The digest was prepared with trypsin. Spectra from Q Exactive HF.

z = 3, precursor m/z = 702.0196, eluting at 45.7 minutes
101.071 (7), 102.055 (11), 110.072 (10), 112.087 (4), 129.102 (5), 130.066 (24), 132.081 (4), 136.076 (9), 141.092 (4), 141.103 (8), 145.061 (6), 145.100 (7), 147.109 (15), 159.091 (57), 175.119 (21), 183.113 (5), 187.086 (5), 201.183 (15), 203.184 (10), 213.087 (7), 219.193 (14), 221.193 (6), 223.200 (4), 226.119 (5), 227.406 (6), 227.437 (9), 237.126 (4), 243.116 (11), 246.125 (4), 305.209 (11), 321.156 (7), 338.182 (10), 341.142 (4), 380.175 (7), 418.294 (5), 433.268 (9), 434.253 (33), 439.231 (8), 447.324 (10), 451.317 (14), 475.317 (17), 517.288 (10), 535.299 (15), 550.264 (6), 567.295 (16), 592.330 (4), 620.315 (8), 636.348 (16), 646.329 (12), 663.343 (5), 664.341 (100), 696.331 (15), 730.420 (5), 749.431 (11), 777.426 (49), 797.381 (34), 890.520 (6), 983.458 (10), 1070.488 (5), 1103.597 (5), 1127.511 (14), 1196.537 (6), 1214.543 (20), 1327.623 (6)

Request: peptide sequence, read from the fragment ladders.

The neutral mass of the precursor (m/z 702.0196, 3+) is 2103.037 Da.

y ions read from the C-terminal end; the starting point is water plus a proton (19.018):
y1 175.119: +156.101 = R
y2 338.182: +163.063 = Y
y3 439.231: +101.049 = T
y4 567.295: +128.064 = Q
y5 696.331: +129.036 = E
y6 797.381: +101.050 = T
y7 983.458: +186.077 = W
y8 1070.488: +87.030 = S
y9 1127.511: +57.023 = G
y10 1214.543: +87.032 = S
y11 1327.623: +113.080 = L/I
What remains between the final y ion and the whole peptide (MH+)? 776.42 = a gap of unknown composition

Series: b; read from: N-terminus; start: a proton (1.007):
b1 434.253: +433.246 = E with the terminal +304.21
b2 535.299: +101.046 = T
b3 664.341: +129.042 = E
b4 777.426: +113.085 = L/I
b5 890.520: +113.094 = L/I

We match the spectrum to [+304.2054]-ETEILSGSWTEQTYR, calculated mass 2103.043 Da. The masses do not tell L from I, so that choice is not read from the ladders.

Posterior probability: 99%
Labelled peaks:
175.119,y1
338.182,y2
439.231,y3
567.295,y4
696.331,y5
797.381,y6
983.458,y7
1070.488,y8
1127.511,y9
1214.543,y10
1327.623,y11
434.253,b1
535.299,b2
664.341,b3
777.426,b4
890.520,b5
321.156,y2-NH3
550.264,y4-NH3
1196.537,y10-H2O
517.288,b2-H2O
646.329,b3-H2O
1103.597,b8-H2O
636.348,a3
749.431,a4
145.061,internal SG
101.071,Q immonium
102.055,E immonium
112.087,R-NH3 immonium
136.076,Y immonium
159.091,W immonium